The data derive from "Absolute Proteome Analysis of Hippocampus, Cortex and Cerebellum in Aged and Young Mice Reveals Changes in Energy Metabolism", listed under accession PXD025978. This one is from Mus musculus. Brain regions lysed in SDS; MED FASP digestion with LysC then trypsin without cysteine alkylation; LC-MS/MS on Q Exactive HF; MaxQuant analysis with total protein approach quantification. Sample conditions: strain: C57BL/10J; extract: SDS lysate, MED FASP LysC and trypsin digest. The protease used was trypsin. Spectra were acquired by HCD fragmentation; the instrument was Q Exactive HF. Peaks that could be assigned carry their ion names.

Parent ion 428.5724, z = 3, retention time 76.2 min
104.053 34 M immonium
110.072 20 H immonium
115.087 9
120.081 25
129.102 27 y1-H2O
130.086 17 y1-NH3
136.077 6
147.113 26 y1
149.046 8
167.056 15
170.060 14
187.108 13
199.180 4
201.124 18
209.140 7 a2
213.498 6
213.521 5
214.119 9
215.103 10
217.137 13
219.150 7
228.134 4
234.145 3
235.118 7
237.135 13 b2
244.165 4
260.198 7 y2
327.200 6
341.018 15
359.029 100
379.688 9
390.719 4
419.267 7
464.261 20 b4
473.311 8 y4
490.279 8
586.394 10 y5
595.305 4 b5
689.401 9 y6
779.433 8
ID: HVINMCLNVIK, 99%
Modified residues: none
Formula: C56H98N16O14S2
Calculated monoisotopic mass: 1282.6890 Da
Error: +5.0 ppm
Share of listed intensity explained: 38%
Protein: COP9 signalosome complex subunit 1 (Gps1, Q99LD4)
Protein positions: 177-187
Precursor neutral mass: 1282.695 Da
Order not fixed by the main ion series: H1-V2, I3-N4, N8-V9